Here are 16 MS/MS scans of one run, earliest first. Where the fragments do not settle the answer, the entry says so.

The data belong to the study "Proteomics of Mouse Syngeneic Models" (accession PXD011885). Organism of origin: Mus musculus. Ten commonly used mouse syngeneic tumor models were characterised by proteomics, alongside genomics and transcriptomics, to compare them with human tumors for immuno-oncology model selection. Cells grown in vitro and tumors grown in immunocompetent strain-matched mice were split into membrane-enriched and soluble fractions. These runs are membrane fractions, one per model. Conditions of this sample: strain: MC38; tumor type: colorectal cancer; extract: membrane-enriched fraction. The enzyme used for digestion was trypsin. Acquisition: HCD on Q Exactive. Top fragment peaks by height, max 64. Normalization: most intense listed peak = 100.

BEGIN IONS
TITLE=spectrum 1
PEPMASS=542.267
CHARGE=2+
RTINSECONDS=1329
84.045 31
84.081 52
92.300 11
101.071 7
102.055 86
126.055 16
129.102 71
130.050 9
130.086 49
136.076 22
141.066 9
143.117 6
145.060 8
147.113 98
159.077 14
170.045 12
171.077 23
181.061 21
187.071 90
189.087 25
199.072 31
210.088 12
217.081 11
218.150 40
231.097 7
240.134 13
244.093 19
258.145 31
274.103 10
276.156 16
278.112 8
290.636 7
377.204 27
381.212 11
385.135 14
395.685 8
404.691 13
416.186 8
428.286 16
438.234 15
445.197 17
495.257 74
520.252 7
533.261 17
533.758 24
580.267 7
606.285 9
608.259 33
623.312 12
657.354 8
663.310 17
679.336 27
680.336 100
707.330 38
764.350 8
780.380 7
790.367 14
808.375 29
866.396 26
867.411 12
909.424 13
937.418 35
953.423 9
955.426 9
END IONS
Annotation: imm E-18 = 84.045 | imm K-17 = 84.081 | imm Q = 101.071 | imm E = 102.055 | y1-18 = 129.102 | y1-17 = 130.086 | imm Y = 136.076 | y1 = 147.113 | y2-18 = 258.145 | y2 = 276.156 | y3 = 377.204 | b6-18^2 = 395.685 | b6^2 = 404.691 | b3 = 445.197 | precursor-18^2 = 533.261 | precursor-17^2 = 533.758 | a4 = 580.267 | b4 = 608.259 | a5 = 679.336 | b5 = 707.330 | a6 = 780.380 | b6-18 = 790.367 | b6 = 808.375 | a7 = 909.424 | b7 = 937.418
Matches:
1. RC[+57.0215]QYVTEK (99%)
Theoretical neutral mass: 1082.5179 Da; Share of listed intensity explained: 51%
Probable co-eluting peptide: ESGEGQGGYAK, 2+, precursor 541.74. Ions: b2 = 217.081 | y2 = 218.150 | b3 = 274.103 | y3 = 381.212 | y4 = 438.234 | y5 = 495.257 | y6 = 623.312 | y7 = 680.336 | y9 = 866.396

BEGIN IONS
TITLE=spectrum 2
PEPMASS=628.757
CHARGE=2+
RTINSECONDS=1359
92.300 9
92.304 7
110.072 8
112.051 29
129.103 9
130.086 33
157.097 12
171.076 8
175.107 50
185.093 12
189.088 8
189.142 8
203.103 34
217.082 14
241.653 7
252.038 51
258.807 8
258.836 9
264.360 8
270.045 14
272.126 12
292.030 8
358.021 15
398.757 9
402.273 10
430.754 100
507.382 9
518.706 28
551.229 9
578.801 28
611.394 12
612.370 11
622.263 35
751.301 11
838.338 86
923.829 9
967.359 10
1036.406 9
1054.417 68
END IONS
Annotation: TS-18 internal = 171.076 | a2 = 175.107 | b2-18 = 185.093 | TS internal = 189.088 | b2 = 203.103 | SE internal = 217.082 | b3-18 = 272.126 | y9-18^2 = 518.706 | y4 = 551.229 | y5 = 622.263 | y6 = 751.301 | y7 = 838.338 | y9-18 = 1036.406 | y9 = 1054.417
Matches:
1. TTSESEAC[+57.0215]ESR (99%)
Theoretical neutral mass: 1255.4987 Da; Share of listed intensity explained: 47%

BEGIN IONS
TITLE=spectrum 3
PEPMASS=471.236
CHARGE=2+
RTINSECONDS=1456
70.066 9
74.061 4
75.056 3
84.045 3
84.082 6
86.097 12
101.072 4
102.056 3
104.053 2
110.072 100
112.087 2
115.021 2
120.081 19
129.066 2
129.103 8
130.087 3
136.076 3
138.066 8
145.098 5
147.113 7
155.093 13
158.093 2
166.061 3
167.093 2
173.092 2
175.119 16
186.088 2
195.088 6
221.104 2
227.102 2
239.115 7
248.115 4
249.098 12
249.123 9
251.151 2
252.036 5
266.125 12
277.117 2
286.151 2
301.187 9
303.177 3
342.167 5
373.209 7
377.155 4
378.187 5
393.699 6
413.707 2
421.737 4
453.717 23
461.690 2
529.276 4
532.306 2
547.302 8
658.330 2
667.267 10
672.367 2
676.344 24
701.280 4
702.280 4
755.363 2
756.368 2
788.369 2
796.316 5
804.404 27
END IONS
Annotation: imm E-18 = 84.045 | imm L/I = 86.097 | imm Q = 101.072 | imm E = 102.056 | imm M = 104.053 | imm H = 110.072 | imm R-17 = 112.087 | y1-17 = 158.093 | y1 = 175.119 | b2-18 = 248.115 | b2-17 = 249.098 | b2 = 266.125 | y2-17 = 286.151 | y2 = 303.177 | b3-18 = 377.155 | y6-18^2 = 393.699 | y4 = 547.302 | y5-18 = 658.330 | y5 = 676.344 | y6 = 804.404
Matches:
1. HQEMLQR (99%)
Theoretical neutral mass: 940.4549 Da; Share of listed intensity explained: 52%

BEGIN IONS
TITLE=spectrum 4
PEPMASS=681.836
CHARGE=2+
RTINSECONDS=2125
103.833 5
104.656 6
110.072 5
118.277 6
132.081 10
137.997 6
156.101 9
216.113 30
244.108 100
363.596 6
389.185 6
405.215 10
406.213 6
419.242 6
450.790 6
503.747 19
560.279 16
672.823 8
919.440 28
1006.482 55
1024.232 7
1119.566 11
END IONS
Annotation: a2 = 216.113 | b2 = 244.108 | y9^2 = 503.747 | y10^2 = 560.279 | precursor-18^2 = 672.823 | y8 = 919.440 | y9 = 1006.482 | y10 = 1119.566
Matches:
1. GWISGSEENKQK (90%)
Theoretical neutral mass: 1361.6575 Da; Share of listed intensity explained: 74%

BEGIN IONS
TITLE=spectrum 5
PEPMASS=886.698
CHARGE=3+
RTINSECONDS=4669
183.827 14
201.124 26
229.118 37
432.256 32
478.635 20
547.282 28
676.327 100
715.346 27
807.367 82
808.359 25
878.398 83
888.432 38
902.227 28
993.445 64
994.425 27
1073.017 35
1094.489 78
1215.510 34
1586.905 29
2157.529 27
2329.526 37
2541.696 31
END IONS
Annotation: a2 = 201.124 | b2 = 229.118 | y4 = 432.256 | y5 = 547.282 | y6 = 676.327 | y7 = 807.367 | y8 = 878.398 | y10 = 1094.489
Matches:
1. VEEEDGTKGEDEDMTDAMEDASVR (90%)
Theoretical neutral mass: 2657.0593 Da; Share of listed intensity explained: 52%

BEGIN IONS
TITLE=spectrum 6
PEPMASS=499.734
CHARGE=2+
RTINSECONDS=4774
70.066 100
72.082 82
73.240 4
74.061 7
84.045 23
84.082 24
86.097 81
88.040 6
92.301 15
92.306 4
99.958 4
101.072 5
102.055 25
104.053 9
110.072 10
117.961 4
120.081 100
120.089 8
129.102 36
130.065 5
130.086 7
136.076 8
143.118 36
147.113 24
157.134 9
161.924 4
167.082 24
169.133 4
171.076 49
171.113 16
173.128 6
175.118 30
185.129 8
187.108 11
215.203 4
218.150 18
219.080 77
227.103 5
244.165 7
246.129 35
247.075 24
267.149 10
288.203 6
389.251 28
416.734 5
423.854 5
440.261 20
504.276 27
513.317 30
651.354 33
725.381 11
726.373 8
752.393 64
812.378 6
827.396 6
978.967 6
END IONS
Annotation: imm T = 74.061 | imm L/I = 86.097 | a1 = 88.040 | imm M = 104.053 | imm F = 120.081 | y1 = 175.118 | a2 = 219.080 | b2 = 247.075 | y2 = 288.203 | y3 = 389.251 | y4 = 504.276 | y6 = 752.393
Matches:
1. DMTFDTLR (99%)
Theoretical neutral mass: 997.4539 Da; Share of listed intensity explained: 37%

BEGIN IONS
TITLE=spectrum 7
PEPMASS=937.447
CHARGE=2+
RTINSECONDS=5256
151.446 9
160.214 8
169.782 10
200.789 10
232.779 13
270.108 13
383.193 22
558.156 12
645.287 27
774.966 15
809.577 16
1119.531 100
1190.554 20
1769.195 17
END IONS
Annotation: PGD internal = 270.108 | PGDI internal = 383.193 | y5 = 645.287 | y9 = 1119.531 | y10 = 1190.554
Matches:
1. EATPGDIAPYTIPEEDR (60%)

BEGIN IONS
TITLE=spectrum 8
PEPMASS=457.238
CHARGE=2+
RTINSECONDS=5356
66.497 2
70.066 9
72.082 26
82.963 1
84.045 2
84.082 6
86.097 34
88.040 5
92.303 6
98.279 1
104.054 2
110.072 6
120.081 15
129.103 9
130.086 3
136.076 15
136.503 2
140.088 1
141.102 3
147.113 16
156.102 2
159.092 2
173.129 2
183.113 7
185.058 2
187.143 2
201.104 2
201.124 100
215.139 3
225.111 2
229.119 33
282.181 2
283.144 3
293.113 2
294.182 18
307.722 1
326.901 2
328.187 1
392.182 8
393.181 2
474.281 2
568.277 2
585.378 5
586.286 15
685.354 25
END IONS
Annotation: imm V = 72.082 | imm E-18 = 84.045 | imm K-17 = 84.082 | imm L/I = 86.097 | a1 = 88.040 | imm F = 120.081 | y1-18 = 129.103 | y1-17 = 130.086 | imm Y = 136.076 | y1 = 147.113 | a2 = 201.124 | b2 = 229.119 | EY internal = 293.113 | y2 = 294.182 | b3 = 328.187 | VEY internal = 392.182 | y4-18 = 568.277 | y4 = 586.286 | y5 = 685.354
Matches:
1. DLVEYFK (90%)
Theoretical neutral mass: 912.4593 Da; Share of listed intensity explained: 82%

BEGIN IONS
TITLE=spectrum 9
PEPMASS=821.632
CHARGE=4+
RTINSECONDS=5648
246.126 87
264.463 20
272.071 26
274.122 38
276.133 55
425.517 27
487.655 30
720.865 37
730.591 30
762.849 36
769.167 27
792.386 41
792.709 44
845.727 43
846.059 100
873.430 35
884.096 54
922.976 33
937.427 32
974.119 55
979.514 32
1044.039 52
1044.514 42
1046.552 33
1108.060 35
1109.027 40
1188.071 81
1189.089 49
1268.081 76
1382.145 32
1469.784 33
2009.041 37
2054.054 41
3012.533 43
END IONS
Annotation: y19^3 = 792.386 | y20^3 = 845.727 | y20^3 M+1 = 846.059 | y14^2 = 873.430 | y15^2 = 922.976 | y16^2 = 979.514 | y17^2 = 1044.039 | y18^2 = 1108.060 | y19^2 = 1188.071 | y20^2 = 1268.081
Matches:
1. EAFQC[+57.0215]IC[+57.0215]C[+57.0215]QELVFRPVTTVC[+57.0215]QHNVC[+57.0215]K (90%)
Theoretical neutral mass: 3282.4865 Da; Share of listed intensity explained: 36%

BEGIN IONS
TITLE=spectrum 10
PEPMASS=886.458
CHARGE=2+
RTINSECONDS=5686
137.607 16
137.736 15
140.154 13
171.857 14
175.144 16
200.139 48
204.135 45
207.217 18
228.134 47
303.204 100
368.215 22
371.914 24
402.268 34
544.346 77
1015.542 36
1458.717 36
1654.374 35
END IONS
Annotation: a2 = 200.139 | y2 = 204.135 | b2 = 228.134 | y3 = 303.204 | y4 = 402.268 | y6 = 544.346 | y10 = 1015.542
Matches:
1. NLSWQQEQDVAAVVGK (90%)
Theoretical neutral mass: 1770.8901 Da; Share of listed intensity explained: 65%

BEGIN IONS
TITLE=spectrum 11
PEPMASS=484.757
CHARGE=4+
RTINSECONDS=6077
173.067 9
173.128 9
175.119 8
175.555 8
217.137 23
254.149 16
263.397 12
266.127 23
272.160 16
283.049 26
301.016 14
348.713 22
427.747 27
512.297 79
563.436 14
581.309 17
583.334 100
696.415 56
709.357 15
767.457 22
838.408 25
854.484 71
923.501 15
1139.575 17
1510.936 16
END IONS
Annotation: y1 = 175.119 | LSA-18 internal = 254.149 | b3 = 266.127 | LSA internal = 272.160 | y6^2 = 348.713 | y8^2 = 427.747 | y4 = 512.297 | b6 = 581.309 | y5 = 583.334 | y6 = 696.415 | b7 = 709.357 | y7 = 767.457 | b8 = 838.408 | y8 = 854.484
Matches:
1. GAHLTTQEMLSALASHIR (99%)
Theoretical neutral mass: 1934.9996 Da; Share of listed intensity explained: 75%

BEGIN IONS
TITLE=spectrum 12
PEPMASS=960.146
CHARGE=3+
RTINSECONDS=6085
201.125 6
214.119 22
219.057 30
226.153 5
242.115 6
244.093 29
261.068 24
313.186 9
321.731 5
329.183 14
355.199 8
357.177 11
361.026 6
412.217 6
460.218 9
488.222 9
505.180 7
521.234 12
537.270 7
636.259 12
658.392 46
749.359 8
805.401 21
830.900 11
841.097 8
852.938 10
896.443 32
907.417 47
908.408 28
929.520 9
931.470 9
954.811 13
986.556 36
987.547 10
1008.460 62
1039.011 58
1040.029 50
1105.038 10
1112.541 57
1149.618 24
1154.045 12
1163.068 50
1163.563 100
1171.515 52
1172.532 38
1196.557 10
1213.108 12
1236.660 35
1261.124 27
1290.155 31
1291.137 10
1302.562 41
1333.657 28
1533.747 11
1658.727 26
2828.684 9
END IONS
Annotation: b2 = 214.119 | SGP internal = 242.115 | ASGI internal = 329.183 | GPVT internal = 355.199 | b6-17 = 537.270 | y6 = 658.392 | y18^2 = 931.470 | y10 = 986.556 | y20^2 = 1039.011 | y21^2 = 1112.541 | y11 = 1149.618 | y22-18^2 = 1154.045 | y22^2 = 1163.068 | y22^2 M+1 = 1163.563 | y12 = 1236.660 | y24^2 = 1261.124 | y14 = 1533.747
Matches:
1. VNSGPVTFSQASGIC[+57.0215]HSYGGTLPSVLSR (90%)
Theoretical neutral mass: 2877.4079 Da; Share of listed intensity explained: 41%

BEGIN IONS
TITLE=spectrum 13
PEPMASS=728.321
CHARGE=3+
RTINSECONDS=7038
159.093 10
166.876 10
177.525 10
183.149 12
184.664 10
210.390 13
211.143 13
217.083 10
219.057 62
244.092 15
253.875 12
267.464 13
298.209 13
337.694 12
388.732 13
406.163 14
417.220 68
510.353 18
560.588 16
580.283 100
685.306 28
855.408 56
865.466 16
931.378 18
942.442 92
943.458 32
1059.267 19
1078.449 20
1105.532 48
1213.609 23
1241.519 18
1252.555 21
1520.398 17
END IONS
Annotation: PL-28 internal = 183.149 | PL internal = 211.143 | SE internal = 217.083 | EEF internal = 406.163 | y3 = 417.220 | y4 = 580.283 | PLSEEE internal = 685.306 | y6 = 855.408 | b8 = 931.378 | y7 = 942.442 | b9 = 1078.449 | b10 = 1241.519 | y9 = 1252.555
Matches:
1. MDPLSEEEFYSQFYNQR (90%)
Theoretical neutral mass: 2181.9313 Da; Share of listed intensity explained: 55%

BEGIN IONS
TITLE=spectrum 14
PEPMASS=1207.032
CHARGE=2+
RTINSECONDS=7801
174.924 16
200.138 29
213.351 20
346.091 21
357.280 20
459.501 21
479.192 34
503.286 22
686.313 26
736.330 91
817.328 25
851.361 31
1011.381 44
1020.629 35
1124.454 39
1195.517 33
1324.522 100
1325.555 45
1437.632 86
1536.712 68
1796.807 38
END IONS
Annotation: a2 = 200.138 | y4 = 479.192 | y7 = 736.330 | y8 = 851.361 | y9 = 1011.381 | y10 = 1124.454 | y11 = 1195.517 | y13 = 1437.632 | y14 = 1536.712 | y16 = 1796.807
Matches:
1. NLQTC[+57.0215]MEVLEALC[+57.0215]DGSLGDC[+57.0215]K (90%)
Theoretical neutral mass: 2412.0430 Da; Share of listed intensity explained: 58%

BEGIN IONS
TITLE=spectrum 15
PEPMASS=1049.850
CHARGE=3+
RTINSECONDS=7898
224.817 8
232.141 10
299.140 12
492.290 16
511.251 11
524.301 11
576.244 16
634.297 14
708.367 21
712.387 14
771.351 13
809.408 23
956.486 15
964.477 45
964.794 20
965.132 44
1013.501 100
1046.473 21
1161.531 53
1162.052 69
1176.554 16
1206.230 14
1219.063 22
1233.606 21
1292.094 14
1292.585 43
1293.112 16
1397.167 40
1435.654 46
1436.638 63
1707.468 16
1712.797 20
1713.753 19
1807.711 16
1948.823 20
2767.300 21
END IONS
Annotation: PVANE internal = 511.251 | y5 = 634.297 | y6 = 771.351 | b8-17 = 809.408 | y9 = 1046.473 | y20^2 = 1161.531 | y22^2 = 1292.094 | y24^2 = 1397.167 | y12 = 1436.638 | y14 = 1712.797
Matches:
1. VTGPPIFNPVANEVYLNFESSTHC[+57.0215]LADR (90%)
Theoretical neutral mass: 3146.5131 Da; Share of listed intensity explained: 29%

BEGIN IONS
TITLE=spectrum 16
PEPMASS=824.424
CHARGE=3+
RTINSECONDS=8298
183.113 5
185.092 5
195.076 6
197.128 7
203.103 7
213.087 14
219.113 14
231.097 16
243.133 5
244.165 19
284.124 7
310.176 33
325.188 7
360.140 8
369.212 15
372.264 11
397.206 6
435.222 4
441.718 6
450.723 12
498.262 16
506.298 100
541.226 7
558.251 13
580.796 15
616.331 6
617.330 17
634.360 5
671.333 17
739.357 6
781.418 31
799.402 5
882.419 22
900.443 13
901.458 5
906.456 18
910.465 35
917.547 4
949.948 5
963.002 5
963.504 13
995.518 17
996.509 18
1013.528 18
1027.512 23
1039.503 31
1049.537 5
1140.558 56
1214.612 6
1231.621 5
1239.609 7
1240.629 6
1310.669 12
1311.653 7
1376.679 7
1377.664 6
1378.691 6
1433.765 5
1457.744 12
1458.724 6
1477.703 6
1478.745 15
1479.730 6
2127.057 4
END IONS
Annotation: b8-18 = 882.419 | b8 = 900.443 | b9-18 = 995.518 | b9 = 1013.528 | b20-17^2 = 1140.558 | b11-17 = 1214.612 | b11 = 1231.621 | y10 = 1240.629 | y11 = 1311.653 | y12 = 1458.724
Matches:
1. SQLEELEALFAKTQYPDVYAR (60%)